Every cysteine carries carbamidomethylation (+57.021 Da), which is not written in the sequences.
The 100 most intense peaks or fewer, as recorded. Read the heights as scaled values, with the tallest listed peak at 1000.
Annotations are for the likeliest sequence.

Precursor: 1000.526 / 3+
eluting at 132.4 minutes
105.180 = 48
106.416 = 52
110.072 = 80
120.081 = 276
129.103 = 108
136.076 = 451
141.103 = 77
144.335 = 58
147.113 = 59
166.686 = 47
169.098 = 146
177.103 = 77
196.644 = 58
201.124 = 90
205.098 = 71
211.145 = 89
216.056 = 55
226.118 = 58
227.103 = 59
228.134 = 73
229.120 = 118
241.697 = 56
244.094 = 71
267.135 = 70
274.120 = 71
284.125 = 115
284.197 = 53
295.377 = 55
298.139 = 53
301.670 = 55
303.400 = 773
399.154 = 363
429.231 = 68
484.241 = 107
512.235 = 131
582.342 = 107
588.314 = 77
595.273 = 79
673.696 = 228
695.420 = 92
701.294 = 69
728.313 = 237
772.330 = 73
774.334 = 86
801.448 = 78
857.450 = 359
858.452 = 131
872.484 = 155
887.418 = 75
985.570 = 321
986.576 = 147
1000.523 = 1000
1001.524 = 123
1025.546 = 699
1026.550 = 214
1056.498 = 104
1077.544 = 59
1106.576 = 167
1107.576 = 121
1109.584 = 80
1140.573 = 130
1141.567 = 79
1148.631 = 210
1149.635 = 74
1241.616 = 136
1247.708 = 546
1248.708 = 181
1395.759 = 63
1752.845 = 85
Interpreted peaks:
1000.523	precursor(3+)
1025.546	y_10
1247.708	b_12
136.076	imm. Y
399.154	internal PADD
857.450	y_8
985.570	b_10
120.081	imm. F
1026.550	y_10 M+1
1148.631	b_11
1248.708	b_12 M+1
872.484	b_9
986.576	b_10 M+1
169.098	b_2-NH3
1241.616	y_12
858.452	y_8 M+1
512.235	internal PADDL
1140.573	y_11
229.120	internal DL
284.125	internal PAD
201.124	internal SI
1752.845	y_17
110.072	imm. H
1141.567	y_11 M+1
801.448	b_8
588.314	y_5
1149.635	b_11 M+1
228.134	internal VQ
429.231	y_8(2+)
Match: KGSITSVQAIYVPADDLTDPAPATTFAHL [strong]
Formula: C135H211N33O44; Calculated monoisotopic mass: 2998.5288 Da; Measured neutral mass: 2998.556 Da; Termini: one end was not made by the enzyme

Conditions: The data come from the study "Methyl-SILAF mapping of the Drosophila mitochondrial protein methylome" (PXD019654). Source species: Drosophila melanogaster. The digestion used trypsin. The fragmentation method was HCD.